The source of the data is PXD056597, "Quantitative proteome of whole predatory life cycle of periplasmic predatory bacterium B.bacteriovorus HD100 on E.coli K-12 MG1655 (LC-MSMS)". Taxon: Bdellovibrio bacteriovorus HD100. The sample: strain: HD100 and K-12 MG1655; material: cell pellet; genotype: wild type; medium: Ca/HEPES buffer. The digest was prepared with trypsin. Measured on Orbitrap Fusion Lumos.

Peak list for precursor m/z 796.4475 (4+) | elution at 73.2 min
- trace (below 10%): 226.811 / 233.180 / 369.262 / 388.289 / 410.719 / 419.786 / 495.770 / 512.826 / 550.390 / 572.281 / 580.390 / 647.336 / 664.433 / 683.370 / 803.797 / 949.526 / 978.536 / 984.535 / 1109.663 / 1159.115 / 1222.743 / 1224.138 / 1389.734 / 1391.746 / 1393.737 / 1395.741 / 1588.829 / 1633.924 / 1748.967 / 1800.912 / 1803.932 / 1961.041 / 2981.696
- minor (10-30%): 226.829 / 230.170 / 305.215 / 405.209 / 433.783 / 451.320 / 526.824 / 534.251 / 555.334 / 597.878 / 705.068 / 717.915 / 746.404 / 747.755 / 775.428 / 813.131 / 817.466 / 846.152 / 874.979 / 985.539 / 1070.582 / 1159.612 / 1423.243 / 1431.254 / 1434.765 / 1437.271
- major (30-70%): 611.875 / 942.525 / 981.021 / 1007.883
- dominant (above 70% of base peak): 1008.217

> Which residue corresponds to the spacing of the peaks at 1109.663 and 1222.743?
The difference is 113.080, which corresponds to leucine or isoleucine (L/I), residue mass 113.084.

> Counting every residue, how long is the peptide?
Number of residues: 19.

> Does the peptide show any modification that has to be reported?
Yes, a TMTpro tag on the N-terminus, a TMTpro tag on K1 and a TMTpro tag on K10.

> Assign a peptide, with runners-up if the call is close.
(tmtpro)-K(tmtpro)EWGLPDDMK(tmtpro)QPVVIETER, probability 99%

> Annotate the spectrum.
{"305.215": "tag ion", "369.262": "b1 2+", "405.209": "y3", "433.783": "b2 2+", "526.824": "b3 2+", "534.251": "y4", "555.334": "b4 2+", "611.875": "b5 2+", "647.336": "y5", "705.068": "b10 3+", "717.915": "b7 2+", "746.404": "y6", "747.755": "b11 3+", "775.428": "b8 2+", "813.131": "b13 3+", "817.466": "y11 2+", "846.152": "b14 3+", "874.979": "y12 2+", "942.525": "y8", "981.021": "y14 2+", "1070.582": "y9", "1109.663": "b4", "1159.115": "y17 2+", "1222.743": "b5", "1633.924": "y11", "1748.967": "y12", "1961.041": "y14"}

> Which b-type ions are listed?
b1, b2, b3, b4, b5, b7, b8, b10, b11, b13 and b14.

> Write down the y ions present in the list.
y3, y4, y5, y6, y8, y9, y11, y12, y14 and y17.

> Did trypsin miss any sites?
2 altogether: after K1 and K10.